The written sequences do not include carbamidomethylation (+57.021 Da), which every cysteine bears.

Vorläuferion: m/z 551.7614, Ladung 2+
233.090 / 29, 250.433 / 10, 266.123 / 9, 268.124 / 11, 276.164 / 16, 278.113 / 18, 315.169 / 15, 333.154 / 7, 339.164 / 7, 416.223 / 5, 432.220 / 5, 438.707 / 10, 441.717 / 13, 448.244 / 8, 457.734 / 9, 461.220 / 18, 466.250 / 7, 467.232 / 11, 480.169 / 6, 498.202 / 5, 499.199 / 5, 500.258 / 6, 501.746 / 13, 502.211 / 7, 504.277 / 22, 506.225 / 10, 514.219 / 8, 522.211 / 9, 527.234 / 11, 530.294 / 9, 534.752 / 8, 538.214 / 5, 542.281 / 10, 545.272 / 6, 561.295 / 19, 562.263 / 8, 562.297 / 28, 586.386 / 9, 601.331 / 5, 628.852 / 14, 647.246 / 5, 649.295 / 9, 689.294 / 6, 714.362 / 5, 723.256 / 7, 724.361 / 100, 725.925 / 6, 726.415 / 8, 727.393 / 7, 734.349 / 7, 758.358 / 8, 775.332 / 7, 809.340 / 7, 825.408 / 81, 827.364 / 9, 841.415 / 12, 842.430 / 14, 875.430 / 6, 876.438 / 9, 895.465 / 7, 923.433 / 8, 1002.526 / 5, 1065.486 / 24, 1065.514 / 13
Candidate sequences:
1. YNTYGLDTR - 99%
Mods: none
Formula: C48H71N13O17
Share of listed intensity explained: 36%
Cleavages seen: 5 of 8
Organism: Caulobacter vibrioides
Observed mass: 1101.508 Da
Termini: one end was not made by the enzyme
Fragment annotation:
ion	m/z
y6	724.36
y7	825.41
y4	504.28
y5	561.30
y8-H2O^2+	461.22
b2	278.11
y2	276.16
b7	827.36
b7-H2O	809.34

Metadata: The biological material was derived from Caulobacter vibrioides NA1000. Conditions of this sample: strain: NA1000; medium: PYE. Proteins were proteolysed with trypsin. Recorded on timsTOF Pro.